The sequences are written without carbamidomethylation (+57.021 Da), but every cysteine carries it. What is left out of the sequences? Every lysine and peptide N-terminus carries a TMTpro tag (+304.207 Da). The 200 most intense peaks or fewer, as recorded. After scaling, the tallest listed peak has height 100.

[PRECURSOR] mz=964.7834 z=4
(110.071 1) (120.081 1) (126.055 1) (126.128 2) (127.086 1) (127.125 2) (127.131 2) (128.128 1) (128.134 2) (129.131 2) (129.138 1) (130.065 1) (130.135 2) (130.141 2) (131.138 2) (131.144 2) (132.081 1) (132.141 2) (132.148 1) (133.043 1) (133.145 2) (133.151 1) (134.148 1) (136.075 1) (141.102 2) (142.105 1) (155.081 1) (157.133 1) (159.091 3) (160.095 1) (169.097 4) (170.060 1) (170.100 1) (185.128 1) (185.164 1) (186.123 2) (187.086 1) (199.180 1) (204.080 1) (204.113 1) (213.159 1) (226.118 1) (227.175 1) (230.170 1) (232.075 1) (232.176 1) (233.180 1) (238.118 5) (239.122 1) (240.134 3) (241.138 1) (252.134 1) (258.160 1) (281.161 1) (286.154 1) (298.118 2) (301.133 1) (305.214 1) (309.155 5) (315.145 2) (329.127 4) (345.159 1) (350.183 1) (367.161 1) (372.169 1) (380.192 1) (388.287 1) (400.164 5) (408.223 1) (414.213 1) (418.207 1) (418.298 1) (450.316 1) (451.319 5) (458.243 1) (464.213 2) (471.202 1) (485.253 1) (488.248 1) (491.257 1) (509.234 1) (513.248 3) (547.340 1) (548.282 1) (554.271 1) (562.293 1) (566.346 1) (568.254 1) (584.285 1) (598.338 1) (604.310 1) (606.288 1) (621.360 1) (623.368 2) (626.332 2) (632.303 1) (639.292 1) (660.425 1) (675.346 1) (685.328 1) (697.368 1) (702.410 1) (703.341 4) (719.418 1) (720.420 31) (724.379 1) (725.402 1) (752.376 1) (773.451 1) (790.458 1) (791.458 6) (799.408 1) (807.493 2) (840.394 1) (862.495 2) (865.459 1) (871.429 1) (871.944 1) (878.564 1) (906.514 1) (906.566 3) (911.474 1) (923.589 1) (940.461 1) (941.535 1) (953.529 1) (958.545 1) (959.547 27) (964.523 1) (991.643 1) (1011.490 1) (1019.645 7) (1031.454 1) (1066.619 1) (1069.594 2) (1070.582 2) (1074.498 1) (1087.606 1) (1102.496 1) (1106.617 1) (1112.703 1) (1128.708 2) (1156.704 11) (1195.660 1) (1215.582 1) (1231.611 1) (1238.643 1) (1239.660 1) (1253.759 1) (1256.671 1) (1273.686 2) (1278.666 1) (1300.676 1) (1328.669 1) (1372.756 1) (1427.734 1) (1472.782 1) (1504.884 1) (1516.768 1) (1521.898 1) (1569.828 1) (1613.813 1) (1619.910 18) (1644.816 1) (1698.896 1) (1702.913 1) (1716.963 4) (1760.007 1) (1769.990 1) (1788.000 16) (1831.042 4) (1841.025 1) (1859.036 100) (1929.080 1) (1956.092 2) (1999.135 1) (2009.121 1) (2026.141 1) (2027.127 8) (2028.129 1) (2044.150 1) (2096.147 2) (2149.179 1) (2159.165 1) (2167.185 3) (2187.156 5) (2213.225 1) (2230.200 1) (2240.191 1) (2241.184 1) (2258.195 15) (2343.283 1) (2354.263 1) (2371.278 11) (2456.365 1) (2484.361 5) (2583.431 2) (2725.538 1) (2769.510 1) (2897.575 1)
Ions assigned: 451.319: y1 +K; 566.346: y2 +D; 623.368: y3 +G; 720.420: y4 +P; 791.458: y5 +A; 862.495: y6 +A; 959.547: y7 +P; 1087.606: y8 +Q; 1273.686: y9 +W; 1372.756: y10 +V; 1070.582: y18^2; 418.298: b1 +L; 547.340: b2 +E; 660.425: b3 +L; 807.493: b4 +F; 906.566: b5 +V; 1019.645: b6 +L; 1156.704: b7 +H; 1253.759: b8 +P; 1504.884: b11 +PPG; 1619.910: b12 +D; 1716.963: b13 +P; 1788.000: b14 +A; 1859.036: b15 +A; 1956.092: b16 +P; 2027.127: b17 +A; 2187.156: b18 +C; 2258.195: b19 +A; 2371.278: b20 +L; 2484.361: b21 +L; 2583.431: b22 +V; 2769.510: b23 +W; 2897.575: b24 +Q; 702.410: y4-H2O; 773.451: y5-H2O; 941.535: y7-H2O; 1069.594: y8-H2O; 1769.990: b14-H2O; 1841.025: b15-H2O; 2009.121: b17-H2O; 2240.191: b19-H2O; 878.564: a5; 991.643: a6; 1128.708: a7; 1760.007: a14; 1831.042: a15; 1999.135: a17; 2159.165: a18; 2230.200: a19; 2343.283: a20; 2456.365: a21; 127.086: internal-PG-CO; 141.102: internal-PA-CO; 155.081: internal-PG; 157.133: internal-AL-CO; 169.097: internal-PA; 185.128: internal-AL; 185.164: internal-VL-CO; 199.180: internal-LL-CO; 204.080: internal-AC-CO; 213.159: internal-VL; 226.118: internal-QP; 227.175: internal-LL; 232.075: internal-AC; 240.134: internal-PAA; 252.134: internal-PPG; 258.160: internal-VW-CO; 286.154: internal-VW; 315.145: internal-WQ; 329.127: internal-PAC; 345.159: internal-CAL; 367.161: internal-PPGD; 400.164: internal-APAC; 408.223: internal-PAAPA; 414.213: internal-VWQ; 458.243: internal-CALL; 464.213: internal-PPPGD; 509.234: internal-PGDPAA; 513.248: internal-PACAL; 568.254: internal-PAAPAC; 626.332: internal-PACALL; 110.071: H immonium; 120.081: F immonium; 133.043: C(cam) immonium; 159.091: W immonium; 305.214: cleaved tag; 126.128: reporter ion; 127.125: reporter ion; 127.131: reporter ion; 128.128: reporter ion; 128.134: reporter ion; 129.131: reporter ion; 129.138: reporter ion; 130.135: reporter ion; 130.141: reporter ion; 131.138: reporter ion; 131.144: reporter ion; 132.141: reporter ion; 132.148: reporter ion; 133.145: reporter ion; 133.151: reporter ion; 134.148: reporter ion; 142.105: internal-PA-CO M+1; 160.095: W immonium M+1; 170.100: internal-PA M+1; 241.138: internal-PAA M+1; 2028.129: b17 M+1; 2241.184: b19-H2O M+1
Sequence: LELFVLHPPPGDPAAPACALLVWQPAAPGDK
Estimated confidence: 99%
Precursor error: +0.1 ppm
Backbone bonds with an ion: 28 of 30
Source protein: Microtubule-associated protein 1S (Map1s, P0C5W1)
Location: 386-416

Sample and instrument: The sample originates from Rattus norvegicus. Conditions of this sample: material: hippocampus; time: young adult (8 weeks old at start); tmt mix: ethanol gavage and water gavage rats; fraction: 16. The protease used was trypsin. Spectra were acquired on Q Exactive HF.